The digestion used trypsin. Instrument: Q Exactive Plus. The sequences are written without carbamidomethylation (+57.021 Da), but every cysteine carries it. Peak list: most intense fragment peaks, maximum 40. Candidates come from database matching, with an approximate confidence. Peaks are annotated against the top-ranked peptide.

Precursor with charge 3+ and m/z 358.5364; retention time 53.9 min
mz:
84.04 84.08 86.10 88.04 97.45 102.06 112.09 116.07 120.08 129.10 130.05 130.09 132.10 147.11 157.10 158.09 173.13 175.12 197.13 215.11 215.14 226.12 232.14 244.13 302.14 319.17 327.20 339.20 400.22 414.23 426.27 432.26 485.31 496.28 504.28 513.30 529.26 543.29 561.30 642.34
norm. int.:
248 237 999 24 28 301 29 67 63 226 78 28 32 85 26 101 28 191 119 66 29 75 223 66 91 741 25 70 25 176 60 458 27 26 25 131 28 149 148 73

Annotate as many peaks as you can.
L/I immonium = 86.10, y3 = 319.17, y4 = 432.26, E immonium = 102.06, E-H2O immonium = 84.04, K-NH3 immonium = 84.08, int. GV-CO = 129.10, y2 = 232.14, y1 = 175.12, b4 = 414.23, y5-H2O = 543.29, y5 = 561.30, b5 = 513.30, y1-NH3 = 158.09, y3-NH3 = 302.14, b2-H2O = 226.12, b6 = 642.34, b3-H2O = 339.20, b2 = 244.13, y2-NH3 = 215.11, R-NH3 immonium = 112.09, a5 = 485.31, b5-NH3 = 496.28, int. GV = 157.10, a1 = 88.04

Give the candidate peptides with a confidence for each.
* DKIGVELSGR [very high]

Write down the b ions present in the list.
b2, b4, b5 and b6.

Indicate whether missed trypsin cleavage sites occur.
Uncut after K2; total 1.

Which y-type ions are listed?
y1, y2, y3, y4 and y5.